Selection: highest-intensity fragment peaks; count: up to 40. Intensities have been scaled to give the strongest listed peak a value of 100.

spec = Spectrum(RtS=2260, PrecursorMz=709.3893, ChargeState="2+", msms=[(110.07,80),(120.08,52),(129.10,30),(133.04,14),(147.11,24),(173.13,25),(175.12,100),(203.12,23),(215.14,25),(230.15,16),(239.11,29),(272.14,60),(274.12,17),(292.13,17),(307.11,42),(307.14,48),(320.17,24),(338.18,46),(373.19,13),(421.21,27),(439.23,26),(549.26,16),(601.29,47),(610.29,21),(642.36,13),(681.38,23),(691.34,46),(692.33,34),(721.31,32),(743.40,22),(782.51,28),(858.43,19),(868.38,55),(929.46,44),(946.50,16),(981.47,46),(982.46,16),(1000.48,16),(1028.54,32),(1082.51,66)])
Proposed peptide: EITKLEEVLTDK
Assignment confidence: possible, 60%
Not ruled out: RGLEVSKC[+57.0215]EIAR (unlikely, 5%); something unlisted (unlikely, 35%)
The evidence is split between these peptides.
Neutral mass: 1416.764 Da
Annotated peaks, assuming the first:
y_1-H2O 129.10
y_1 147.11
a_2 215.14
y_8-NH3 929.46
y_8 946.50
Further peaks fit a co-eluting peptide: GFSVVADTPELQR (2+), giving y_1 175.12, b_3 292.13, y_6 743.40, y_7 858.43, y_9 1028.54

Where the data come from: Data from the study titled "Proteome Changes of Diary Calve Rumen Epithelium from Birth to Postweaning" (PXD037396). In terms of species, the sample is from Bos taurus. Proteolysis: trypsin. Data were collected with HCD fragmentation on Q Exactive HF.